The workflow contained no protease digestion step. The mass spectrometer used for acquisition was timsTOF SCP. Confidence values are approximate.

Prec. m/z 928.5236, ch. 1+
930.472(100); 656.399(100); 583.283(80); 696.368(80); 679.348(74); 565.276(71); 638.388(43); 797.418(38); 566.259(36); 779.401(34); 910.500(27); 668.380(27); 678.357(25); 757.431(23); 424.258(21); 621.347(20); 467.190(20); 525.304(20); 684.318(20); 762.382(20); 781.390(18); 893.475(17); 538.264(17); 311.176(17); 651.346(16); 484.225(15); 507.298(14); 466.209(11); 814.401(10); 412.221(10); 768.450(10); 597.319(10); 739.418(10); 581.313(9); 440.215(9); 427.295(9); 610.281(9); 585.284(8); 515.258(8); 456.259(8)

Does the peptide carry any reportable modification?
None.

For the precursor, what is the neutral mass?
Multiplying (m/z − 1.00728) by 1 gives a neutral mass of 927.516 Da.

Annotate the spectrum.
[(656.399, "y6+"), (583.283, "b6+"), (696.368, "b7+ +L"), (797.418, "b8+ +T"), (427.295, "y4-H2O+"), (638.388, "y6-H2O+"), (466.209, "b5-H2O+"), (467.190, "b5-NH3+"), (565.276, "b6-H2O+"), (566.259, "b6-NH3+"), (678.357, "b7-H2O+"), (679.348, "b7-NH3+"), (779.401, "b8-H2O+"), (668.380, "a7+"), (910.500, "parent-H2O+"), (311.176, "PNV internal"), (412.221, "TPNV internal"), (424.258, "PNVL internal"), (525.304, "PNVLT internal")]

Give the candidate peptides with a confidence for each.
1) GNTPNVLTL (prob. 0.99)

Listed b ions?
b6, b7 and b8.